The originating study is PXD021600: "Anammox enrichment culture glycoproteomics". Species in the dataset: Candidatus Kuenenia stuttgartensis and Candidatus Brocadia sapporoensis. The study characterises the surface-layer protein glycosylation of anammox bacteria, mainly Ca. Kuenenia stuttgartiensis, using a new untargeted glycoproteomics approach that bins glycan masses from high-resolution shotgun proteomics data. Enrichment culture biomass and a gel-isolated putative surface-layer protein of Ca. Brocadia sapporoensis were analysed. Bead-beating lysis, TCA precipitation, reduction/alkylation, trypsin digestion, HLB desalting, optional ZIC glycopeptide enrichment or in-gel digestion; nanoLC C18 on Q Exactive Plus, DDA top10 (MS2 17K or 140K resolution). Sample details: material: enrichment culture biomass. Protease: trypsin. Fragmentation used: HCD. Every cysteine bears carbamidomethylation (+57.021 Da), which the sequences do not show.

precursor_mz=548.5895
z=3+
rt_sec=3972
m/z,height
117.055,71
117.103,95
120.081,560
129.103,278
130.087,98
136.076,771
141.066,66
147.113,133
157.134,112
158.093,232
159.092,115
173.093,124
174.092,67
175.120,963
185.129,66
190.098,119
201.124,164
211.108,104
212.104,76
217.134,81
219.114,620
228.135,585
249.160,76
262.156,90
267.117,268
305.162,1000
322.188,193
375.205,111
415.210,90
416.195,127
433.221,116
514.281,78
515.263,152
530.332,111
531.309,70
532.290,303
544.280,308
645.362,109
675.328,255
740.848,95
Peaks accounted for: 175.120 -> y1 +R, 530.332 -> y4 +ELL, 645.362 -> y5 +D, 544.280 -> y9++, 675.328 -> y11++ +FD, 740.848 -> y12++ +M, 158.093 -> y1-NH3, 267.117 -> a2, 120.081 -> immonium F, 136.076 -> immonium Y
Top hit: YMFDN[+0.9840]RGNDELLR
Certainty: tentative
Could also be: YMFDNRGN[+0.9840]DELLR (tentative)
The fragments leave the site open.
Organism: Kuenenia stuttgartiensis